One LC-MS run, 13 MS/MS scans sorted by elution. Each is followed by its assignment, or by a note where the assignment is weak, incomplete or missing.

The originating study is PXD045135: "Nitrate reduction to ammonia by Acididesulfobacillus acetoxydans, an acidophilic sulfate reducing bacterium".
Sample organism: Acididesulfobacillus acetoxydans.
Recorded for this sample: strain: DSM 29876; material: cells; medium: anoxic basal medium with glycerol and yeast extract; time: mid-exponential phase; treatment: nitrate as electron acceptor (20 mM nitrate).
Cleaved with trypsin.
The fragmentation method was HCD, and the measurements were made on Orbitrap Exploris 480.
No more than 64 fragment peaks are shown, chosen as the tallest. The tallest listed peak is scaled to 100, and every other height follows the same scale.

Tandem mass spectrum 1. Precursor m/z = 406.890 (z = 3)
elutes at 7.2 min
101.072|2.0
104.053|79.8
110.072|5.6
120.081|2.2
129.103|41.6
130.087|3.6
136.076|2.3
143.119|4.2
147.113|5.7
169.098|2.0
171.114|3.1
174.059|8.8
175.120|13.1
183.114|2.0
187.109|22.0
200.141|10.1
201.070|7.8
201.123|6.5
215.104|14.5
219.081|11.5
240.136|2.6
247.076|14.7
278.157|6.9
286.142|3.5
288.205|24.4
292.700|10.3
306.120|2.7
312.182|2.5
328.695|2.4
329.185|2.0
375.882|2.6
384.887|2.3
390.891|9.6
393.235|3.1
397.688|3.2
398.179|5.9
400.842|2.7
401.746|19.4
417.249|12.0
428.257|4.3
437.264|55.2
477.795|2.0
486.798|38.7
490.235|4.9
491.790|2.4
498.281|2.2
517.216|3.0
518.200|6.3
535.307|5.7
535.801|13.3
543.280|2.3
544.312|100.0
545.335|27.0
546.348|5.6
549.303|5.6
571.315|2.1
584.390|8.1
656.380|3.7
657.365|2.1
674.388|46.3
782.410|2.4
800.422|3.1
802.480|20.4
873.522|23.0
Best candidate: MDVAKEKELR
Conf.: 99%
Calculated mass: 1217.6438 Da
What each peak is: {"175.12": "y1", "288.21": "y2", "417.25": "y3", "674.39": "y5", "802.48": "y6", "401.75": "y6^2+", "873.52": "y7", "437.26": "y7^2+", "486.80": "y8^2+", "544.31": "y9^2+", "247.08": "b2", "656.38": "y5-H2O", "657.37": "y5-NH3", "328.70": "y5-H2O^2+", "329.19": "y5-NH3^2+", "393.24": "y6-NH3^2+", "428.26": "y7-H2O^2+", "477.80": "y8-H2O^2+", "535.31": "y9-H2O^2+", "535.80": "y9-NH3^2+", "219.08": "a2", "143.12": "int. VA-CO", "171.11": "int. VA", "187.11": "int. DV-CO", "200.14": "int. AK", "215.10": "int. DV", "286.14": "int. DVA", "104.05": "M immonium"}

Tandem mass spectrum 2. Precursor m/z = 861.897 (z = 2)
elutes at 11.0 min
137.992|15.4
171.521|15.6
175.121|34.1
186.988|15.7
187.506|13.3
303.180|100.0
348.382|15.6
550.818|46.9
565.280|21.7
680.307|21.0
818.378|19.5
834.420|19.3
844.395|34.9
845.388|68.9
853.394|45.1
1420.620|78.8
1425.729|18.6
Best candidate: ATSGNNRLGGDDFDQR
Conf.: 90%
Calculated mass: 1721.7717 Da
What each peak is: {"175.12": "y1", "303.18": "y2", "565.28": "y4", "680.31": "y5", "1420.62": "b14", "853.39": "p-NH3^2+"}

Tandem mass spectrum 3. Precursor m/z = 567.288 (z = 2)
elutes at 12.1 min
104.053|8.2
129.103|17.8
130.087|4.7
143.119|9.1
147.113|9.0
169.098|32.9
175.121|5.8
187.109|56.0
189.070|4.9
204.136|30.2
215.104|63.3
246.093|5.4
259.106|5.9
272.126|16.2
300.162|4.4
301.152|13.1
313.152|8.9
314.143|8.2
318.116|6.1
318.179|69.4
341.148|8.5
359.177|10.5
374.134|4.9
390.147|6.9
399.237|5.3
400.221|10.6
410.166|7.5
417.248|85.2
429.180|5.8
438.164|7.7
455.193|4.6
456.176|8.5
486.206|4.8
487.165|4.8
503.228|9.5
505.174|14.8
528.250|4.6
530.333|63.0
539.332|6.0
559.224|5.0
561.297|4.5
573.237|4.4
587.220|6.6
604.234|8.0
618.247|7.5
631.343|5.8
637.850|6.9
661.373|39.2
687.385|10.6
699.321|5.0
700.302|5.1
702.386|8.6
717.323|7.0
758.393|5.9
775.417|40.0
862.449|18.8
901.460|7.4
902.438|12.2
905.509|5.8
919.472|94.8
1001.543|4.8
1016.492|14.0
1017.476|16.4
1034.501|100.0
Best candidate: VDGSNMIVNGK
Conf.: 99%
Calculated mass: 1132.5547 Da
What each peak is: {"147.11": "y1", "204.14": "y2", "318.18": "y3", "417.25": "y4", "530.33": "y5", "661.37": "y6", "775.42": "y7", "862.45": "y8", "919.47": "y9", "1034.50": "y10", "215.10": "b2", "272.13": "b3", "717.32": "b7", "129.10": "y1-H2O", "130.09": "y1-NH3", "301.15": "y3-NH3", "399.24": "y4-H2O", "400.22": "y4-NH3", "758.39": "y7-NH3", "901.46": "y9-H2O", "902.44": "y9-NH3", "1016.49": "y10-H2O", "1017.48": "y10-NH3", "341.15": "b4-H2O", "455.19": "b5-H2O", "456.18": "b5-NH3", "587.22": "b6-NH3", "699.32": "b7-H2O", "700.30": "b7-NH3", "187.11": "a2", "246.09": "int. NM", "259.11": "int. GSN", "359.18": "int. NMI", "374.13": "int. DGSN", "390.15": "int. GSNM", "104.05": "M immonium"}

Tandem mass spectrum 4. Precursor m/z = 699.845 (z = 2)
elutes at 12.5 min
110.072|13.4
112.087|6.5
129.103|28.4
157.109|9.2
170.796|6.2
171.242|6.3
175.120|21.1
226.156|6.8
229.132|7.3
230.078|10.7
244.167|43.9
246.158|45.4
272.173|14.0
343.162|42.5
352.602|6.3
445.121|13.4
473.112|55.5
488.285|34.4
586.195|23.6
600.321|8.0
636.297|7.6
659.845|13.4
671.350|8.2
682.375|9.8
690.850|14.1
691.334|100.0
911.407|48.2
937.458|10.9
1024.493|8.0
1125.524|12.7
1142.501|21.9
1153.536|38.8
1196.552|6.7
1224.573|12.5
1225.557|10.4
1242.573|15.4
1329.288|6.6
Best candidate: RAYAYGNDLEAR
Conf.: 90%
Calculated mass: 1397.6688 Da
What each peak is: {"175.12": "y1", "246.16": "y2", "488.29": "y4", "1242.57": "y11", "911.41": "b8", "1024.49": "b9", "1153.54": "b10", "1224.57": "b11", "157.11": "y1-H2O", "229.13": "y2-NH3", "1225.56": "y11-NH3", "691.33": "p-NH3^2+", "230.08": "int. ND", "343.16": "int. NDL", "112.09": "R-NH3 immonium"}

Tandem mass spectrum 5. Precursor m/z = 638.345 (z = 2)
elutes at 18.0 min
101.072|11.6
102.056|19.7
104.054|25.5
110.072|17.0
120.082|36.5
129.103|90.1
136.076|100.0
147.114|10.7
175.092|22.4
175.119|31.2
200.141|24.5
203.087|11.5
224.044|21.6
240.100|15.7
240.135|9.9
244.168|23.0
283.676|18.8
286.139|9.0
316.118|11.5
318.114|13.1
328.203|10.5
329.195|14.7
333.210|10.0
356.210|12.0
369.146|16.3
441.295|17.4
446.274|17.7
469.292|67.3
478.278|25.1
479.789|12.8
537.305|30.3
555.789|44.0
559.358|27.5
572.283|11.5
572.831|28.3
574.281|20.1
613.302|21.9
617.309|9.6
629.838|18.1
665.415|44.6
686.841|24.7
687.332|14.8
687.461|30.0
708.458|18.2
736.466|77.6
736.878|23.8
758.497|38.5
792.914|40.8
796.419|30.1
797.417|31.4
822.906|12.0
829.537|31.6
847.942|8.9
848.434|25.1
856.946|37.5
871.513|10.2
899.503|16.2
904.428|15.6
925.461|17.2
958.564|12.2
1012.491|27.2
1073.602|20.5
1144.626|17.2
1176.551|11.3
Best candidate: MADEAAKLTGLR
Conf.: 99%
Calculated mass: 1274.6653 Da
What each peak is: {"175.12": "y1", "446.27": "y4", "559.36": "y5", "687.46": "y6", "758.50": "y7", "829.54": "y8", "958.56": "y9", "479.79": "y9^2+", "1073.60": "y10", "537.31": "y10^2+", "1144.63": "y11", "572.83": "y11^2+", "203.09": "b2", "318.11": "b3", "328.20": "y3-NH3", "175.09": "a2", "629.84": "p-NH3^2+", "316.12": "int. ADE", "102.06": "E immonium", "104.05": "M immonium"}
Likely co-fragmented peptide: RAQIPVAYSEGFNPHPK (3+), giving y1 147.11, y2 244.17, b3 356.21, b4 469.29, y4 478.28, b6 665.42, y7 796.42, y8 925.46, y9 1012.49

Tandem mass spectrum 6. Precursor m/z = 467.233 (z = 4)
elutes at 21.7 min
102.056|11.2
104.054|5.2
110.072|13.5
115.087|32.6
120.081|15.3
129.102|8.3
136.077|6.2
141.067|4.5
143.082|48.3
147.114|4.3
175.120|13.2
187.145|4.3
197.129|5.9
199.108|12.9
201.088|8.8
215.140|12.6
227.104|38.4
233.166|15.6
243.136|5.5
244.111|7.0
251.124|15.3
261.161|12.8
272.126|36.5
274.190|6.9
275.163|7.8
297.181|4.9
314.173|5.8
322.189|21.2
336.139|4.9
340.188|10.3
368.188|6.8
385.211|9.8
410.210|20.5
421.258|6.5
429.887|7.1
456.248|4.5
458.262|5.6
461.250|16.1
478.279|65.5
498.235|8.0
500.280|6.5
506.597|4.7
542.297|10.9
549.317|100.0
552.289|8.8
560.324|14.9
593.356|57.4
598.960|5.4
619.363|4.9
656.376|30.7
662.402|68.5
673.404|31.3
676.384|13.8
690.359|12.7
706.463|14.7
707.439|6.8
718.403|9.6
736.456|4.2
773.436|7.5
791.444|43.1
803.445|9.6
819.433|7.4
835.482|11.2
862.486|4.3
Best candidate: ADYHYLNAVPERDFR
Conf.: 90%
Calculated mass: 1864.8856 Da
What each peak is: {"175.12": "y1", "322.19": "y2", "410.21": "y6^2+", "552.29": "y9^2+", "690.36": "y11^2+", "598.96": "y14^3+", "102.06": "E immonium", "110.07": "H immonium", "120.08": "F immonium", "136.08": "Y immonium"}
Likely co-fragmented peptide: AAELAGFVR (2+), giving b2 143.08, b3 272.13, y2 274.19, b4 385.21, y3 421.26, b5 456.25, y4 478.28, y5 549.32, y6 662.40, y7 791.44, y8 862.49

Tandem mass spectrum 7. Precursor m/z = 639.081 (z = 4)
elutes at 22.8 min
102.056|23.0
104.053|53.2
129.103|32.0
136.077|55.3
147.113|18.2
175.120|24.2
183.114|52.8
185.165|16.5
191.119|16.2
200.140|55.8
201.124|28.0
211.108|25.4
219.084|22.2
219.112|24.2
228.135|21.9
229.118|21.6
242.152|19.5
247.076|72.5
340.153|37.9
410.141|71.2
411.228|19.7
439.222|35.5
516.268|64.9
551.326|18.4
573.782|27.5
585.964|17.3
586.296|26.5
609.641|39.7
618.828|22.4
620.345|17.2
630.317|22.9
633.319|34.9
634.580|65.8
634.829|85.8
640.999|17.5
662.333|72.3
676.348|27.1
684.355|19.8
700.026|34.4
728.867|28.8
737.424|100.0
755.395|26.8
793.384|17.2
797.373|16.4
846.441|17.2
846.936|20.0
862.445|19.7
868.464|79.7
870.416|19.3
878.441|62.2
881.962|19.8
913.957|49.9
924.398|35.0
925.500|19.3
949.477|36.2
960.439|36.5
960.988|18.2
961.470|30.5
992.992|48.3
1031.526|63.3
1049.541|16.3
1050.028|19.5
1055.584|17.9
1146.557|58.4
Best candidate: QVEVLSAAGLEHQHEGLASM(ox)FKR
Conf.: 99%
Calculated mass: 2552.2806 Da
What each peak is: {"175.12": "y1", "684.36": "y5", "755.40": "y6", "925.50": "y8", "728.87": "y12^2+", "793.38": "y13^2+", "878.44": "y15^2+", "585.96": "y15^3+", "913.96": "y16^2+", "609.64": "y16^3+", "949.48": "y17^2+", "633.32": "y17^3+", "992.99": "y18^2+", "662.33": "y18^3+", "1049.54": "y19^2+", "700.03": "y19^3+", "228.14": "b2", "846.44": "y15-CH4SO^2+", "881.96": "y16-CH4SO^2+", "960.99": "y18-CH4SO^2+", "211.11": "b2-NH3", "340.15": "b3-NH3", "439.22": "b4-NH3", "551.33": "b5-H2O", "200.14": "a2", "634.58": "p-H2O^4+", "634.83": "p-NH3^4+", "183.11": "int. LS-H2O", "201.12": "int. LS", "229.12": "int. VE", "242.15": "int. AGL", "102.06": "E immonium", "104.05": "M immonium", "586.30": "y15^3+ 13C", "846.94": "y15-CH4SO^2+ 13C"}

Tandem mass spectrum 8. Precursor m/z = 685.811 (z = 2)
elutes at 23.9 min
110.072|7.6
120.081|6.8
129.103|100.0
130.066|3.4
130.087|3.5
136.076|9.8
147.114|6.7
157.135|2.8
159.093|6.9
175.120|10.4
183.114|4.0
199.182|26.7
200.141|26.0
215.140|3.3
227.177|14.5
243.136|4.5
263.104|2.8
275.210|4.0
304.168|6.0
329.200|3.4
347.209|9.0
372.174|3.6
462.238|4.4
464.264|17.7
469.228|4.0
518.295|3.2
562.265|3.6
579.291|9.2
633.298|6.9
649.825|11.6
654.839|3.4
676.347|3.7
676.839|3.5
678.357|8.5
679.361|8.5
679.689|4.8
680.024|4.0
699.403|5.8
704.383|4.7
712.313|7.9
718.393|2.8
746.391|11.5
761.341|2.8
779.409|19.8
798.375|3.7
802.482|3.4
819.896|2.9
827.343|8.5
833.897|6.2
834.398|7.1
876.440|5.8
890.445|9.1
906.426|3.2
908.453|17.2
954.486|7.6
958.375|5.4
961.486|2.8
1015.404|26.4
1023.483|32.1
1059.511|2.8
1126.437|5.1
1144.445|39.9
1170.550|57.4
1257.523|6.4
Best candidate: ILEGMDNEYMR
Conf.: 99%
Calculated mass: 1369.6006 Da
What each peak is: {"175.12": "y1", "469.23": "y3", "712.31": "y5", "827.34": "y6", "958.38": "y7", "1015.40": "y8", "1144.45": "y9", "1257.52": "y10", "227.18": "b2", "1126.44": "y9-H2O", "199.18": "a2", "136.08": "Y immonium"}
Likely co-fragmented peptide: AKFDETVDAAFR (2+), giving b2 200.14, b3 347.21, b4 462.24, y4 464.26, y5 579.29, y6 678.36, y7 779.41, b8 906.43, y8 908.45, y9 1023.48, y10 1170.55

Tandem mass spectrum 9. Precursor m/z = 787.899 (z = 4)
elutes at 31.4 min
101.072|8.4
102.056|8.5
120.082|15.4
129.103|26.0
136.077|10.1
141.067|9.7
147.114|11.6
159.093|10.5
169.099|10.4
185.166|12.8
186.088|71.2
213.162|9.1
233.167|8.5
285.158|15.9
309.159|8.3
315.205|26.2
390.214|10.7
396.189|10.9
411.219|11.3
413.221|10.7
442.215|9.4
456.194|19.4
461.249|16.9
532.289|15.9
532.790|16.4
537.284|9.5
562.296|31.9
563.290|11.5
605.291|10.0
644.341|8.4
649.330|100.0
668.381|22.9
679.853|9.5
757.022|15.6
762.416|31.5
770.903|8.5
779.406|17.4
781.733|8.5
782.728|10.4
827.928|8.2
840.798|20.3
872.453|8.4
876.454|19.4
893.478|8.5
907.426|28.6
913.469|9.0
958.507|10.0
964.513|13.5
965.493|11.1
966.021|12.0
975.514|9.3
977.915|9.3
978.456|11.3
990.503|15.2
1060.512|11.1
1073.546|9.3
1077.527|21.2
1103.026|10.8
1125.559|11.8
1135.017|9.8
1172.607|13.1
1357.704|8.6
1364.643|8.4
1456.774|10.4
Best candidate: ANVGAVEDRLNFAVTNLGTESNNLSTAQSR
Conf.: 99%
Calculated mass: 3147.5545 Da
What each peak is: {"390.21": "y3", "461.25": "y4", "562.30": "y5", "649.33": "y6", "762.42": "y7", "876.45": "y8", "990.50": "y9", "1077.53": "y10", "1364.64": "y13", "186.09": "b2", "285.16": "b3", "413.22": "b5", "1357.70": "b13", "1456.77": "b14", "779.41": "b15^2+", "1060.51": "y10-NH3", "396.19": "b5-NH3", "770.90": "b15-NH3^2+", "827.93": "b16-NH3^2+", "101.07": "Q immonium", "102.06": "E immonium", "120.08": "F immonium"}

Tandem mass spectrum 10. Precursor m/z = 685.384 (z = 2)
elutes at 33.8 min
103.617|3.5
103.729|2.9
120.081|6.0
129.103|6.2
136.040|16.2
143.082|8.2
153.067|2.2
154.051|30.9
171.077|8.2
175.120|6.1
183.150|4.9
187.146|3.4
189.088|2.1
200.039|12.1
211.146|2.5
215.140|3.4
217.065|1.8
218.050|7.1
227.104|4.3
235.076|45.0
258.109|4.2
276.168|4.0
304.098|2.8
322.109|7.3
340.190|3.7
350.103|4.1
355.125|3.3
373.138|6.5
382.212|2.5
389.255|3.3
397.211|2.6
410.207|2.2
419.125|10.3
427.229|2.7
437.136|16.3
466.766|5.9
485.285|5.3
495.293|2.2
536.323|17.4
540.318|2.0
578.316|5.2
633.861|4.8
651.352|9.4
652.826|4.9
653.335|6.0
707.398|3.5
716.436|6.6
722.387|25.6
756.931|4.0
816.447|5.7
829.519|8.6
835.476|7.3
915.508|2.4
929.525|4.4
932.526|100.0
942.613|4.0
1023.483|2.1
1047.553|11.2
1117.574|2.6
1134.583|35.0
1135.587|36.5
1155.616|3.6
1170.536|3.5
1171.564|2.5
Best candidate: TLPELMSLPGVGR
Conf.: 90%
Calculated mass: 1368.7435 Da
What each peak is: {"175.12": "y1", "485.29": "y5", "816.45": "y8", "929.53": "y9", "1155.62": "y11", "578.32": "y11^2+", "215.14": "b2", "187.15": "a2"}
Likely co-fragmented peptide: SM(ox)SDPIADFLTR (2+), giving b2 235.08, y2 276.17, b3 322.11, y3 389.26, b4 437.14, y4 536.32, y5 651.35, y6 722.39, y7 835.48, y8 932.53, y9 1047.55, y10 1134.58

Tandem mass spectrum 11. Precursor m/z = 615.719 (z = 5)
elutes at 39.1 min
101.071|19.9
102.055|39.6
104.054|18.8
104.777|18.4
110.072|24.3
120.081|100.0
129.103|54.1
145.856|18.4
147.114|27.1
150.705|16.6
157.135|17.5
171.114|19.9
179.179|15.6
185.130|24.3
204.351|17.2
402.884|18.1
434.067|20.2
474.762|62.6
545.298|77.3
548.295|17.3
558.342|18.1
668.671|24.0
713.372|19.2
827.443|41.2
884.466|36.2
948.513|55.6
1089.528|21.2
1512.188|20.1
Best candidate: LAGTGIEIENMMHQPPLFFPEDHPLIK
Conf.: 60%
What each peak is: {"147.11": "y1", "948.51": "y8", "474.76": "y8^2+", "548.30": "y9^2+", "185.13": "b2", "884.47": "b9", "129.10": "y1-H2O", "157.14": "a2", "171.11": "int. GI", "101.07": "Q immonium", "102.06": "E immonium", "104.05": "M immonium", "110.07": "H immonium", "120.08": "F immonium"}

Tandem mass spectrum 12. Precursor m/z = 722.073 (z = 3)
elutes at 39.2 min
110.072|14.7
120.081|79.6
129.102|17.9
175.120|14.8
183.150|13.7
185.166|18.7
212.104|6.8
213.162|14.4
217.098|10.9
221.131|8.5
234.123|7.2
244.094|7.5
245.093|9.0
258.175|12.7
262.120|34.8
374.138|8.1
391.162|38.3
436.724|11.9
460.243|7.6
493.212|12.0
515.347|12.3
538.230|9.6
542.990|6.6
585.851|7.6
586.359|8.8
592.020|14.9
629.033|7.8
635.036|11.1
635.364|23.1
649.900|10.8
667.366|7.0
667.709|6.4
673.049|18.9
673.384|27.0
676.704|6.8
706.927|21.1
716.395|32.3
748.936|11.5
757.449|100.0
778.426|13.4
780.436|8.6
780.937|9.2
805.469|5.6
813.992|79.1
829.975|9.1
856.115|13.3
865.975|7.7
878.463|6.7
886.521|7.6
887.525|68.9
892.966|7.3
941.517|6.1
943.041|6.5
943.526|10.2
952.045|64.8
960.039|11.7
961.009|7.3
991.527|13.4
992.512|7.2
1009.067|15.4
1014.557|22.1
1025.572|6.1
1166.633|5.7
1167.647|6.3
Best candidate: FNEFITNKLVSGALDALRR
Conf.: 99%
Calculated mass: 2163.1800 Da
What each peak is: {"175.12": "y1", "515.35": "y4", "258.18": "y4^2+", "585.85": "y11^2+", "649.90": "y12^2+", "706.93": "y13^2+", "757.45": "y14^2+", "813.99": "y15^2+", "887.53": "y16^2+", "592.02": "y16^3+", "952.05": "y17^2+", "635.04": "y17^3+", "1009.07": "y18^2+", "673.05": "y18^3+", "262.12": "b2", "391.16": "b3", "538.23": "b4", "941.52": "y9-NH3", "748.94": "y14-NH3^2+", "805.47": "y15-NH3^2+", "943.04": "y17-H2O^2+", "943.53": "y17-NH3^2+", "245.09": "b2-NH3", "374.14": "b3-NH3", "234.12": "a2", "716.40": "p-NH3^3+", "185.17": "int. LV-CO", "213.16": "int. LV", "244.09": "int. NE", "120.08": "F immonium", "673.38": "y18^3+ 13C"}

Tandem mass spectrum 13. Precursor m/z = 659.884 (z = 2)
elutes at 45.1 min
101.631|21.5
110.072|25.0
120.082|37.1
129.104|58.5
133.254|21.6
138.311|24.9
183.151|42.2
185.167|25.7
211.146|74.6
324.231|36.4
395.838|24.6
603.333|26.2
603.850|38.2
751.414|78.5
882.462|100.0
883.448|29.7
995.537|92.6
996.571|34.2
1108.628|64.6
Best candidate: IPLLMSLATGFR
Conf.: 90%
Calculated mass: 1317.7479 Da
What each peak is: {"751.41": "y7", "882.46": "y8", "995.54": "y9", "1108.63": "y10", "603.33": "y11^2+", "211.15": "b2", "324.23": "b3", "183.15": "a2", "120.08": "F immonium"}